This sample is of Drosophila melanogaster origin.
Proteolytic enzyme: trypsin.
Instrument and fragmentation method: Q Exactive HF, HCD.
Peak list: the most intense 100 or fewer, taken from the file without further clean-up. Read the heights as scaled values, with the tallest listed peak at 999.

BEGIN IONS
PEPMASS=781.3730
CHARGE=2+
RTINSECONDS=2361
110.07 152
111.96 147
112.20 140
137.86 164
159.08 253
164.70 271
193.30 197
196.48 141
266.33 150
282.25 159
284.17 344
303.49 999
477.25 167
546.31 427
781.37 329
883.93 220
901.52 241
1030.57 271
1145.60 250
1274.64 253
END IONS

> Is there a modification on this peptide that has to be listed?
No, nothing to report.

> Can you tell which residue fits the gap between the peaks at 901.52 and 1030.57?
Observed difference: 129.05. Matching residue: glutamate (E). Residue mass: 129.04.

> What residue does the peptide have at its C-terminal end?
K (lysine).

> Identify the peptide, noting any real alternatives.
{"TGEEDEELLYVHK": "firm"}

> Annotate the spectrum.
immonium H (110.07) | b_2 (159.08) | y_2 (284.17) | y_4 (546.31) | y_7 (901.52) | y_8 (1030.57) | y_9 (1145.60) | y_10 (1274.64)

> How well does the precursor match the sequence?
m/z (calc) = 781.3727; error = +0.4 ppm.

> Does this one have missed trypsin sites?
Count: 0.